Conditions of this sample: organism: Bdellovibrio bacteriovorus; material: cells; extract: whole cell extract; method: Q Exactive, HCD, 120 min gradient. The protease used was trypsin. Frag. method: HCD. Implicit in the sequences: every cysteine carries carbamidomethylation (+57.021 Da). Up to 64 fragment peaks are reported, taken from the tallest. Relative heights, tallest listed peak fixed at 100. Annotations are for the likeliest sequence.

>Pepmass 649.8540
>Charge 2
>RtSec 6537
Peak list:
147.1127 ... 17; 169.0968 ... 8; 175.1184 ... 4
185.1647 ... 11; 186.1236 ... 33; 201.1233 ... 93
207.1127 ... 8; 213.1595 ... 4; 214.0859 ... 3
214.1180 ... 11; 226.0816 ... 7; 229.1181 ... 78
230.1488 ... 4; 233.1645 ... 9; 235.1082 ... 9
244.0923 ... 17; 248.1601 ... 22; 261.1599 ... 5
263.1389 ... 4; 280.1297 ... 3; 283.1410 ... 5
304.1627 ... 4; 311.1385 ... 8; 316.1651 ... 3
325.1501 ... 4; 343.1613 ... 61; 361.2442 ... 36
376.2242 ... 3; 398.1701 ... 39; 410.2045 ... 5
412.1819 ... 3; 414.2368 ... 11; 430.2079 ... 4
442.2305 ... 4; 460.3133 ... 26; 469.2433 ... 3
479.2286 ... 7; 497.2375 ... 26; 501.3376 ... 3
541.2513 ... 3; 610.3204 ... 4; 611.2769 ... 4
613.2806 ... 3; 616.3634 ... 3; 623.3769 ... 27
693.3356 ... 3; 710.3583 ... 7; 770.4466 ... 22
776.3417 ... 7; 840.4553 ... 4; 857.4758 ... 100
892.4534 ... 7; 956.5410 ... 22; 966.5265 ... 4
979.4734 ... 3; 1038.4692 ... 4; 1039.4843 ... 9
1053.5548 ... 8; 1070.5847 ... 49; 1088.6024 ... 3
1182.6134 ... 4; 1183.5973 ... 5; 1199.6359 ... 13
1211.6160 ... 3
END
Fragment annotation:
147.1127	y1 +K
248.1601	y2 +T
361.2442	y3 +L
460.3133	y4 +V
623.3769	y5 +Y
770.4466	y6 +F
857.4758	y7 +S
956.5410	y8 +V
1070.5847	y9 +N
1199.6359	y10 +E
229.1181	b2 +VE
343.1613	b3 +N
442.2305	b4 +V
230.1488	y2-H2O
840.4553	y7-NH3
1053.5548	y9-NH3
1182.6134	y10-NH3
325.1501	b3-H2O
201.1233	a2
414.2368	a4
185.1647	internal VL-CO
186.1236	internal NV-CO
207.1127	internal SF-CO
213.1595	internal VL
214.1180	internal NV
226.0816	internal EN-H2O
235.1082	internal SF
244.0923	internal EN
263.1389	internal YV
311.1385	internal FY
376.2242	internal YVL
398.1701	internal SFY
410.2045	internal FYV
497.2375	internal VSFY
First choice: VENVSFYVLTK (confidence 99%)
Modifications: none | Elemental formula: C61H95N13O18 | Matched intensity: 85% | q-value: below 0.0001 | Species: Bdellovibrio bacteriovorus | Order taken from the database: none